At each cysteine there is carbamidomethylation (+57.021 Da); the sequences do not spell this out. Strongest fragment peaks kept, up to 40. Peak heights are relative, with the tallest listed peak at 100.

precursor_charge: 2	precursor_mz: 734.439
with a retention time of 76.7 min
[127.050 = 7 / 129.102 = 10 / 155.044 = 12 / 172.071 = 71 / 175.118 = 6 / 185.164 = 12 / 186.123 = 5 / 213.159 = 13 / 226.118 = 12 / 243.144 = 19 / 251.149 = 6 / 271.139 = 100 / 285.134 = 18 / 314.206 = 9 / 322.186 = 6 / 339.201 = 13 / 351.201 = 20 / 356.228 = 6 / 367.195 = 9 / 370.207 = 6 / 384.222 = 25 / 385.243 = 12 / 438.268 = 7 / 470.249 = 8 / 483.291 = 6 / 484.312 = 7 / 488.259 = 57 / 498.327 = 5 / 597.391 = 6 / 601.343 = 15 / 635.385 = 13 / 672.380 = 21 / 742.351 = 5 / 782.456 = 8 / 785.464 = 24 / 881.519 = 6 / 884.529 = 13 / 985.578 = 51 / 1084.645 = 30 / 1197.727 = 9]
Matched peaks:
- b3, 271.14
- b2, 172.07
- y4, 488.26
- y9, 985.58
- y10, 1084.65
- b4, 384.22
- y7, 785.46
- y6, 672.38
- y3, 351.20
- a3, 243.14
- int. HF, 285.13
- y5, 601.34
- y8, 884.53
- int. VL, 213.16
- int. VL-CO, 185.16
- b2-NH3, 155.04
- int. TVLA, 385.24
- y1-H2O, 129.10
- y11, 1197.73
- b4-NH3, 367.20
- int. LVT, 314.21
- y4-H2O, 470.25
- int. AIH, 322.19
- a4, 356.23
- int. IH, 251.15
- b5, 483.29
- y2-H2O, 186.12
Plausible peptides:
1. GNVLVTVLAIHFGK, probability 0.99
Elemental formula: C69H114N18O17 | Theoretical neutral mass: 1466.8609 Da | Intensity explained: 85% | Residues the ladder does not order: G1-N2, F12-K14

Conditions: Species: Homo sapiens. Experimental condition: clinical group: histologically normal; time: fetal; material: testis; extract: basic reversed-phase peptide fractionation; method: basic reversed-phase fractionation, LTQ Orbitrap Elite; fraction: 07. The fragmentation method was HCD.